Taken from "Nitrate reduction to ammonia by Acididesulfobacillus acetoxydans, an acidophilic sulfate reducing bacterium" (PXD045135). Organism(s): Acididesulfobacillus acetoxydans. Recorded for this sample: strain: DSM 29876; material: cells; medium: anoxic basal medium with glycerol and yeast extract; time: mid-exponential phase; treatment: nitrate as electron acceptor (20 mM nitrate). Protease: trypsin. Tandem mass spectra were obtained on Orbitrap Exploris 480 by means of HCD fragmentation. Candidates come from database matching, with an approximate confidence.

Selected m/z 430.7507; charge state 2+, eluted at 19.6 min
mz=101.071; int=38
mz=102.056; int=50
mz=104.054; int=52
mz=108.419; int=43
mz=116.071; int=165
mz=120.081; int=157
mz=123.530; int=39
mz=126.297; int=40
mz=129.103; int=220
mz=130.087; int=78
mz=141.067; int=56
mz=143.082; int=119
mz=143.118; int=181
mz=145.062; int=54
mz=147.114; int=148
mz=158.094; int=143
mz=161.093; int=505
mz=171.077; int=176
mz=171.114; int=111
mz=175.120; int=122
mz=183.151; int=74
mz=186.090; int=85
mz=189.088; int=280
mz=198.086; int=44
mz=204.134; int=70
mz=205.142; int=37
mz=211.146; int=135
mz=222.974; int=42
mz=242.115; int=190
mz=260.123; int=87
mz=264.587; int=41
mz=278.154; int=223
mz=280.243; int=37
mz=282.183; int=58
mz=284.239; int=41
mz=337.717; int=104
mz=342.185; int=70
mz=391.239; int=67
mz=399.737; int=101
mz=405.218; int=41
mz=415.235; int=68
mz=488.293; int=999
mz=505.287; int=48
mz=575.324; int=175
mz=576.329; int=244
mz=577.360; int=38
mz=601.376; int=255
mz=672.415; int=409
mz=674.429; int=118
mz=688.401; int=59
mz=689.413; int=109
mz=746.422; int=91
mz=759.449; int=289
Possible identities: {"TSALPLMK": 0.99}
Mass error: +3.6 ppm | Matched intensity: 60% | Bond coverage: 7 of 7 | Protein match: Bacterial extracellular solute-binding protein (DEACI_4041, A0A8S0W5J7) | Protein's organism: Acididesulfobacillus acetoxydans | Order not shown by the fragments: none
Marked peaks: y4 = 488.293, a2 = 161.093, y6 = 672.415, y7 = 759.449, b2 = 189.088, y5 = 601.376, y2 = 278.154, y1-H2O = 129.103, b3-H2O = 242.115, b2-H2O = 171.077, y1 = 147.114, int LP = 211.146, b3 = 260.123, y1-NH3 = 130.087, int LP-CO = 183.151, int PLM = 342.185, y3 = 391.239, int ALP = 282.183, immonium M = 104.054